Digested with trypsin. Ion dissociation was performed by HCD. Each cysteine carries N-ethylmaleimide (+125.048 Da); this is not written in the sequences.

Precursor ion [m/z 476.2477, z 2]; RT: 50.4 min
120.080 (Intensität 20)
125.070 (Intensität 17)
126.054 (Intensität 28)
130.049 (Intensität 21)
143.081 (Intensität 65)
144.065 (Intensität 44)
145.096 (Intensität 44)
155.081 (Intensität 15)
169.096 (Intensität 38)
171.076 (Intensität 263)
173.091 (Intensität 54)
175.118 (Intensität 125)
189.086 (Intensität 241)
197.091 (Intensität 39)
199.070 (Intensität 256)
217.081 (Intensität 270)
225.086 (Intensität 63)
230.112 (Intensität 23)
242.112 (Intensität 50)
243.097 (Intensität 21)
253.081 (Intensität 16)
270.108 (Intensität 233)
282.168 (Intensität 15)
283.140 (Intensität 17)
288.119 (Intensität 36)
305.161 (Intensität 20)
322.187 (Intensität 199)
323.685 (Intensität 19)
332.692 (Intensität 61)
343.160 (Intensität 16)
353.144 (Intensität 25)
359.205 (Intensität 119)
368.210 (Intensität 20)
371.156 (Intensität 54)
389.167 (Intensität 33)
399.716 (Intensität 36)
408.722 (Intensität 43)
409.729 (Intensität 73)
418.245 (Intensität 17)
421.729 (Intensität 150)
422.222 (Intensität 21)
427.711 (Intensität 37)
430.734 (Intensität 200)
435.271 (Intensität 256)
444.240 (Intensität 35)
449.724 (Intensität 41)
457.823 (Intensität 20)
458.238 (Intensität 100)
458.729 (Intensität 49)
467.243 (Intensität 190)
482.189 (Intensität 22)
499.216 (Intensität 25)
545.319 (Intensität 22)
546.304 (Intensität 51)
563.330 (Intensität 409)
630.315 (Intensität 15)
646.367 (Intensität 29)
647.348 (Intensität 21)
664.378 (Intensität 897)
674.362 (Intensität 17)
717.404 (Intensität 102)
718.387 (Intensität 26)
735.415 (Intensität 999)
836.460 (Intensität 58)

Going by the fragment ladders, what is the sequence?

The precursor at m/z 476.2477 with charge 2+ has a neutral mass of 950.481 Da.

The y series goes from the C-terminus, and its starting value is water plus a proton (19.018):
y1 175.118: +156.100 = R
y2 322.187: +147.069 = F
y3 435.271: +113.084 = L/I
y4 563.330: +128.059 = Q
y5 664.378: +101.048 = T
y6 735.415: +71.037 = A
y7 836.460: +101.045 = T
The whole peptide (MH+) lies 115.03 above the last y ion, matching a mass that would fit D

The b ladder begins at 1.007 (a proton) and is read from the N-terminus:
b2 217.081: +216.074 = a gap that could be D + T, or E + S
b3 288.119: +71.038 = A
b4 389.167: +101.048 = T

Together the steps give <115.03>TATQLFR, with each open stretch written as its mass. L = Leu or Ile.

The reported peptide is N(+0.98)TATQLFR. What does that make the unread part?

N(+0.98) accounts for the 115.03 gap (calc. 115.027).
Whole peptide: calculated 950.482 Da, measured 950.481.

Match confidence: 99%
Peak identities:
120.08,immonium F
145.10,int TA-CO
155.08,int TA-H2O
173.09,int TA
175.12,y1
189.09,a2
199.07,b2-H2O
217.08,b2
230.11,int TQ
270.11,b3-H2O
282.17,y4++
288.12,b3
305.16,y2-NH3
322.19,y2
323.69,y5-H2O++
332.69,y5++
359.21,y6-H2O++
368.21,y6++
371.16,b4-H2O
389.17,b4
409.73,y7-H2O++
418.25,y3-NH3
435.27,y3
467.24,prec-H2O++
499.22,b5-H2O
545.32,y4-H2O
546.30,y4-NH3
563.33,y4
646.37,y5-H2O
647.35,y5-NH3
664.38,y5
717.40,y6-H2O
718.39,y6-NH3
735.42,y6
836.46,y7